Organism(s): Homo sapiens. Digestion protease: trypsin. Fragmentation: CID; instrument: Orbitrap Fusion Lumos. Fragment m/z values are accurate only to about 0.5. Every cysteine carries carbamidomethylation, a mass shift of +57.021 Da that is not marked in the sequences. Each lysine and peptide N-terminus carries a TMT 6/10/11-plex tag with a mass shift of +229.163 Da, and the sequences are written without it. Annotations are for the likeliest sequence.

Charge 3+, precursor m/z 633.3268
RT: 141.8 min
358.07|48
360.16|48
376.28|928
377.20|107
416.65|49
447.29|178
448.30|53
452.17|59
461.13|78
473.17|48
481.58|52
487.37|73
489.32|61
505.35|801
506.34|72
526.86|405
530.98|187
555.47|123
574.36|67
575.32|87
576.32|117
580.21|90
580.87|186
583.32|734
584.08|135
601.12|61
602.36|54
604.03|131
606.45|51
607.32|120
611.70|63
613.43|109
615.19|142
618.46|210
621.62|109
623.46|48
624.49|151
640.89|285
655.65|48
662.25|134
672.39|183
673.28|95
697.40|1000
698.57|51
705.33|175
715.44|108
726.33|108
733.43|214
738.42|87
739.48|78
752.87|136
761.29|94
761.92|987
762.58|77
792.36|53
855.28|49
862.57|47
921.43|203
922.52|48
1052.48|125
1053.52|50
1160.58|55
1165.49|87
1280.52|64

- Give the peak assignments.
  376.28 y1
377.20 y1 isotope
461.13 b6++
487.37 y2-H2O
489.32 y6++
505.35 y2
506.34 y2 isotope
526.86 b7++
574.36 b8-H2O++
583.32 b8++
618.46 y3
640.89 b9++
697.40 b10++
705.33 b4
715.44 y4-H2O
733.43 y4
752.87 b11-H2O++
761.92 b11++
792.36 b5
921.43 b6
922.52 b6 isotope
1052.48 b7
1053.52 b7 isotope
1165.49 b8
1280.52 b9

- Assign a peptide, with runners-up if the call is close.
  SECVSEMLDLEK (near certain)

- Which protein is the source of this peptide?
  Breast cancer metastasis-suppressor 1 (BRMS1, Q9HCU9), residues 58 to 69.